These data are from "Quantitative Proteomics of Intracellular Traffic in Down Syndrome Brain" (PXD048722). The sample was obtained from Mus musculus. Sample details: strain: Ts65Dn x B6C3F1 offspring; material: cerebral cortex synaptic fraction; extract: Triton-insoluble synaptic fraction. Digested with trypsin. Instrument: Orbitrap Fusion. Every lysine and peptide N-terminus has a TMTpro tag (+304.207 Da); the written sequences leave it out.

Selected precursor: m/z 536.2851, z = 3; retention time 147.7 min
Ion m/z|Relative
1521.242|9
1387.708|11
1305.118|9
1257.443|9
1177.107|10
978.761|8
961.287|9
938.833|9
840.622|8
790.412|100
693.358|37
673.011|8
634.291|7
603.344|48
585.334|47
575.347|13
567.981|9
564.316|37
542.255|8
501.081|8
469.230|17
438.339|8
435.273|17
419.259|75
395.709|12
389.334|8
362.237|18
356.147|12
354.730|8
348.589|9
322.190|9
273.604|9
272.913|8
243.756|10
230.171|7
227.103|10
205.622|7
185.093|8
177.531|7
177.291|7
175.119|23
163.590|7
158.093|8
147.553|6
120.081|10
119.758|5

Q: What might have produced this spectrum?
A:
#1 GGPSVDPEELFR - high, 99%

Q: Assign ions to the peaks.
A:
y6: 790.412
b2: 419.259
b4: 603.344
b4-H2O: 585.334
y4: 564.316
y5: 693.358
y1: 175.119
b1: 362.237
y3: 435.273
int PEEL: 469.230
a4: 575.347
y6^2: 395.709
int PEE: 356.147
int PE: 227.103
imm. F: 120.081
y2: 322.190
int PS: 185.093
y1-NH3: 158.093